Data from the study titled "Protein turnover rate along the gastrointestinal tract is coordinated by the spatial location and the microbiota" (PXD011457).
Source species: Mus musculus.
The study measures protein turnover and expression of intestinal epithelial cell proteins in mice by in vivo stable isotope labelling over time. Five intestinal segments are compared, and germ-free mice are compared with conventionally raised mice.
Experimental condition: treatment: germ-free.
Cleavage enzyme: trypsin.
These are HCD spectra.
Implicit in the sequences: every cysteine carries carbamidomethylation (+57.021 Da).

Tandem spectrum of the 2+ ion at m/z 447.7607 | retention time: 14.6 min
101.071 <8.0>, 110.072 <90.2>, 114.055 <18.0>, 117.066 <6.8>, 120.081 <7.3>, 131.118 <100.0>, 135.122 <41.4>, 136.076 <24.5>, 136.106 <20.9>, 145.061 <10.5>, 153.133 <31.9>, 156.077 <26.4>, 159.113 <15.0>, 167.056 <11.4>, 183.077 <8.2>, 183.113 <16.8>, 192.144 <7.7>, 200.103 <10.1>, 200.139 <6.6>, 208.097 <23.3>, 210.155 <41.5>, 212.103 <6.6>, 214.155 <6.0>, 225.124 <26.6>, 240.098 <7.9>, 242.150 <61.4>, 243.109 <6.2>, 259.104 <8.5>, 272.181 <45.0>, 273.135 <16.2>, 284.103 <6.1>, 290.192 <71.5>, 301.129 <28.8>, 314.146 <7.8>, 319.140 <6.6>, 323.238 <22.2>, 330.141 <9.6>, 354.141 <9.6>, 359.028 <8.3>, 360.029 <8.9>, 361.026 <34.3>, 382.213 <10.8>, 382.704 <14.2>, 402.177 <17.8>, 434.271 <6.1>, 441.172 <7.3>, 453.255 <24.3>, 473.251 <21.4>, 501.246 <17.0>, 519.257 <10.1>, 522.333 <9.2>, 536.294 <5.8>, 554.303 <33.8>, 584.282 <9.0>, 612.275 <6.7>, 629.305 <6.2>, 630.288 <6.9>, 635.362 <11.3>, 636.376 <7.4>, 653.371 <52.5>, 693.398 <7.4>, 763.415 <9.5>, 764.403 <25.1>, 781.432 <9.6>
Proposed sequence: LQVTYHK[Label:13C(6)]
Estimated confidence: firm
Modifications: a heavy SILAC label on K7 | Molecular formula: C35[13C]6H65N11O11 | Calculated mass: 893.5066 Da | Explained intensity: 56% | Bonds covered: 6 of 6 | From protein: Sucrase-isomaltase, intestinal (Mgam, A0A571BF69) | Precursor neutral mass: 893.507 Da
Peak identities: y(1) (153.133); y(2) (290.192); y(3) (453.255); y(4) (554.303); y(5) (653.371); y(6) (781.432); b(2) (242.150); y(1)-H2O (135.122); y(1)-NH3 (136.106); y(2)-H2O (272.181); y(4)-H2O (536.294); y(5)-H2O (635.362); y(6)-H2O (763.415); y(6)-NH3 (764.403); y(6)-H2O 2+ (382.213); y(6)-NH3 2+ (382.704); b(2)-NH3 (225.124); a(2) (214.155); internal YH-CO (273.135); internal YH (301.129); internal TYH (402.177); internal VTYH (501.246); Q immonium (101.071); H immonium (110.072); Y immonium (136.076)